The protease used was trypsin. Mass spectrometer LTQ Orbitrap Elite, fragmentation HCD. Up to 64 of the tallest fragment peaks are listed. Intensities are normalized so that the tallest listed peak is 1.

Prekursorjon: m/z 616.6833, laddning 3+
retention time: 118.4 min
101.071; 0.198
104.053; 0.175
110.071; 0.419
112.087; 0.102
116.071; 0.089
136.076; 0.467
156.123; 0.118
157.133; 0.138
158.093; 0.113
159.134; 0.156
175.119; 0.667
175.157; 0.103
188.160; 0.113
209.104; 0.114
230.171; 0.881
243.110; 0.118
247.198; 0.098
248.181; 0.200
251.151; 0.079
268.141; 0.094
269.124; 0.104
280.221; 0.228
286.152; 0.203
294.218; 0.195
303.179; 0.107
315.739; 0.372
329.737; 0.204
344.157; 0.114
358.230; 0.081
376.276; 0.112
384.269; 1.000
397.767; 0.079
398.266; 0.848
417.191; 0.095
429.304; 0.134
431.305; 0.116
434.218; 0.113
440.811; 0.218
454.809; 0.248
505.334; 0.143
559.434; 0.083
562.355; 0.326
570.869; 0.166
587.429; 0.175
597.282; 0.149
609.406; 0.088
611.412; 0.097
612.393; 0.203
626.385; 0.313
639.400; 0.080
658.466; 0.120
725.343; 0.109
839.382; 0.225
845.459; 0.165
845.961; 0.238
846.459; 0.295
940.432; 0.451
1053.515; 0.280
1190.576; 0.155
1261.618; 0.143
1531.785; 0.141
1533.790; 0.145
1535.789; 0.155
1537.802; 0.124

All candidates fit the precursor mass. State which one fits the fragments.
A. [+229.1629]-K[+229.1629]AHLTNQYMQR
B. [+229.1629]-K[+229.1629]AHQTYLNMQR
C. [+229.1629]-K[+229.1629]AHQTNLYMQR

Final answer: A, [+229.1629]-K[+229.1629]AHLTNQYMQR. Matches (b and y ions) = 19 for A, 11 for B and 13 for C.

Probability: 99%
Peak assignments: 175.119 (y1), 303.179 (y2), 434.218 (y3), 597.282 (y4), 725.343 (y5), 839.382 (y6), 940.432 (y7), 1053.515 (y8), 1190.576 (y9), 1261.618 (y10), 587.429 (b1), 294.218 (b1²⁺), 658.466 (b2), 329.737 (b2²⁺), 398.266 (b3²⁺), 454.809 (b4²⁺), 505.334 (b5²⁺), 562.355 (b6²⁺), 626.385 (b7²⁺), 158.093 (y1-NH3), 286.152 (y2-NH3), 417.191 (y3-NH3), 559.434 (a1), 209.104 (int. AH), 243.110 (int. NQ), 251.151 (int. HL), 344.157 (int. TNQ), 101.071 (immonium Q), 104.053 (immonium M), 110.071 (immonium H), 112.087 (immonium R-NH3), 136.076 (immonium Y), 230.171 (cleaved tag)